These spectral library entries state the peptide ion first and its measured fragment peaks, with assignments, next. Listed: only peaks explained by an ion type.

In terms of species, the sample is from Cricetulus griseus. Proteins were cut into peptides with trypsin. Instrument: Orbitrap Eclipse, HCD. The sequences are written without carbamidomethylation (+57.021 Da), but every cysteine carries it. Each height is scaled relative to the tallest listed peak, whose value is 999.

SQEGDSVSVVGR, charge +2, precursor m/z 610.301
175.119=66 y1,
188.103=58 a2,
198.088=45 b2-H2O,
199.072=127 b2-NH3,
216.098=757 b2,
230.114=14 internal QE-CO,
232.141=158 y2,
240.098=32 internal QE-H2O,
258.109=59 internal QE,
284.088=16 internal EGD-H2O,
302.099=17 internal EGD,
327.130=34 b3-H2O,
328.115=92 b3-NH3,
331.210=143 y3,
345.141=200 b3,
385.137=22 b4-NH3,
402.163=12 b4,
430.278=62 y4,
499.178=15 b5-H2O,
500.164=36 b5-NH3,
517.190=31 b5,
517.310=372 y5,
557.780=64 y11-H2O(2+),
586.211=12 b6-H2O,
601.294=32 precursor-H2O(2+),
601.790=37 precursor-NH3(2+),
616.379=142 y6,
685.281=13 b7-H2O,
703.293=13 b7,
703.411=305 y7,
818.438=138 y8,
857.441=30 y9-H2O,
875.459=661 y9,
986.491=110 y10-H2O,
1004.502=999 y10,
1115.534=55 y11-NH3
Chance of being right: 0.99

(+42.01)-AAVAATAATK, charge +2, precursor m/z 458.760
114.055=28 b1,
129.102=180 y1-H2O,
130.086=65 y1-NH3,
143.118=215 internal AV-CO,
147.113=123 y1,
157.097=27 a2,
171.113=135 internal AV,
173.092=27 internal AT,
185.092=349 b2,
226.119=44 internal AAT-H2O,
230.150=21 y2-H2O,
242.150=34 internal AVA,
244.130=47 internal AAT,
248.161=107 y2,
256.166=209 a3,
284.161=280 b3,
315.167=47 internal AATA,
319.198=76 y3,
355.199=88 b4,
366.717=18 y8(2+),
390.236=66 y4,
491.284=124 y5,
544.311=35 y6-H2O,
562.321=373 y6,
615.347=67 y7-H2O,
633.358=999 y7,
732.426=116 y8,
803.463=40 y9
Chance of being right: 0.99

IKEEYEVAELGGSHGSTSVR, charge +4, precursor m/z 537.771
171.113=33 internal VA,
173.092=65 internal AE-CO,
175.119=62 y1,
201.087=121 internal AE,
242.187=25 b2,
259.093=21 internal EE,
265.119=16 internal EY-CO,
293.114=54 internal EY,
300.156=36 internal EVA,
339.142=37 internal GGSH,
353.185=18 y11(3+),
361.220=23 y3,
371.230=23 b3,
372.194=214 y7(2+),
396.693=50 b6(2+),
404.146=28 internal EEY-H2O,
415.710=63 y8(2+),
422.157=26 internal EEY,
444.221=122 y9(2+),
446.227=27 b7(2+),
462.268=32 y4,
463.726=81 y10-H2O(2+),
472.732=999 y10(2+),
500.272=38 b4,
520.269=38 y11-H2O(2+),
529.274=702 y11(2+),
549.301=72 y5,
550.252=19 internal KEEY,
551.199=42 internal EEYE,
584.790=283 y12-H2O(2+),
593.795=355 y12(2+),
606.322=383 y6,
620.308=35 y13-H2O(2+),
629.314=495 y13(2+),
663.336=54 b5,
669.844=16 y14-H2O(2+),
678.848=90 y14(2+),
743.379=140 y7,
764.387=32 a6,
774.368=45 b6-H2O,
792.378=337 b6,
830.409=70 y8,
873.435=25 b7-H2O,
887.433=49 y9,
891.446=182 b7,
944.456=191 y10,
962.484=93 b8,
1057.538=44 y11,
1091.525=117 b9
Chance of being right: 0.99

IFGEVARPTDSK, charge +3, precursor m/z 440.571
120.081=714 F immonium,
129.102=346 y1-H2O,
130.086=138 y1-NH3,
147.113=243 y1,
159.077=79 internal GE-CO,
171.113=33 internal VA,
177.102=60 internal FG-CO,
187.072=135 internal GE,
199.108=39 internal PT,
201.124=56 internal EV-CO,
205.097=144 internal FG,
216.135=139 y2-H2O,
217.119=32 y2-NH3,
229.119=39 internal EV,
233.165=540 a2,
234.145=999 y2,
261.160=98 b2,
286.140=58 internal GEV,
314.135=30 internal PTD,
334.140=160 internal FGE,
349.172=41 y3,
433.211=22 internal FGEV,
437.244=124 y8(2+),
492.760=29 y9-H2O(2+),
501.765=90 y9(2+),
521.271=74 y10-H2O(2+),
529.263=40 y5-H2O,
530.276=870 y10(2+),
547.273=130 y5,
594.805=69 y11-H2O(2+),
603.810=784 y11(2+),
685.362=19 y6-H2O,
686.350=22 y6-NH3,
703.374=79 y6,
756.400=61 b7-NH3,
757.391=44 y7-NH3,
774.411=320 y7,
855.468=39 y8-H2O,
856.458=26 y8-NH3,
873.479=229 y8,
1002.521=69 y9,
1041.531=26 y10-H2O,
1042.516=31 y10-NH3,
1059.542=149 y10
Chance of being right: 0.99